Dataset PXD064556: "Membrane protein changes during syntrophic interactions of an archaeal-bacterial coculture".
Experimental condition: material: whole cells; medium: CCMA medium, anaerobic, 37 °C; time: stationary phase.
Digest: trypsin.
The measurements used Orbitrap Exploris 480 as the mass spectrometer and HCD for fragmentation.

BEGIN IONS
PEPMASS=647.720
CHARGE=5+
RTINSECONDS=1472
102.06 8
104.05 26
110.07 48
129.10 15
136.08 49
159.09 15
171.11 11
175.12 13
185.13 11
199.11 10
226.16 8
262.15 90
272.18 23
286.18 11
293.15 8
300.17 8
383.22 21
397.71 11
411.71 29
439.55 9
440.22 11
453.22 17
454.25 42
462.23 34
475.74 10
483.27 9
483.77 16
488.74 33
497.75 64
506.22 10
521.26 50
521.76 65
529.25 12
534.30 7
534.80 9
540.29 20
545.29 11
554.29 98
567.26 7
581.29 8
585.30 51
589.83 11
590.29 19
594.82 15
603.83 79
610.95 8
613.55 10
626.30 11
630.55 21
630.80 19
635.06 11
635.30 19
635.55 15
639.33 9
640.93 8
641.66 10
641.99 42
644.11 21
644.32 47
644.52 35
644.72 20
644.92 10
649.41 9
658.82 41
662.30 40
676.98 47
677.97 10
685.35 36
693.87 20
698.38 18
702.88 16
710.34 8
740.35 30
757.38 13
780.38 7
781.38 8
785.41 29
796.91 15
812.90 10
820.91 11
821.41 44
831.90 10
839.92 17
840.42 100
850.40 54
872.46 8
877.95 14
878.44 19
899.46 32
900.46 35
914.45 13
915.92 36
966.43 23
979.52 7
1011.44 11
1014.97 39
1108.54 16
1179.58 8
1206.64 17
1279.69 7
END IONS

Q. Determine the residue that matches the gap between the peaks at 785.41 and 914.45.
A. Measured gap 129.04 versus residue mass 129.04: a match to glutamate (E).

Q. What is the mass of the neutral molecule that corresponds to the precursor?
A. Mass (neutral) 3233.564 Da, computed as (m/z − 1.00728) × 5.

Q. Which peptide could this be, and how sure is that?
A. {"WRADGVHTALVPTMGYYHAGHESLMAHAR": "99%"}

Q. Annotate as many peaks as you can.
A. y(1) (175.12) | y(3) (383.22) | y(4) (454.25) | y(5) (585.30) | y(5)(2+) (293.15) | y(6) (698.38) | y(7) (785.41) | y(8) (914.45) | y(10) (1108.54) | y(11) (1179.58) | y(11)(2+) (590.29) | y(12)(2+) (658.82) | y(12)(3+) (439.55) | y(13)(2+) (740.35) | y(15)(2+) (850.40) | y(15)(3+) (567.26) | y(16)(2+) (915.92) | y(16)(3+) (610.95) | y(17)(2+) (966.43) | y(18)(2+) (1014.97) | y(18)(3+) (676.98) | b(4) (529.25) | b(6) (685.35) | b(7)(2+) (411.71) | b(8)(2+) (462.23) | b(9)(2+) (497.75) | b(10)(2+) (554.29) | b(11) (1206.64) | b(11)(2+) (603.83) | b(13)(2+) (702.88) | b(15)(2+) (796.91) | b(16)(2+) (878.44) | b(8)-18(2+) (453.22) | b(9)-18(2+) (488.74) | b(10)-18(2+) (545.29) | b(11)-18(2+) (594.82) | b(13)-18(2+) (693.87) | precursor-18(5+) (644.11) | precursor-17(5+) (644.32) | internal PT-28 (171.11) | internal AL (185.13) | internal PT (199.11) | internal TAL (286.18) | imm E (102.06) | imm M (104.05) | imm H (110.07) | imm Y (136.08) | imm W (159.09) | precursor-17(5+) M+1 (644.52) | precursor-17(5+) M+2 (644.72) | precursor-17(5+) M+3 (644.92)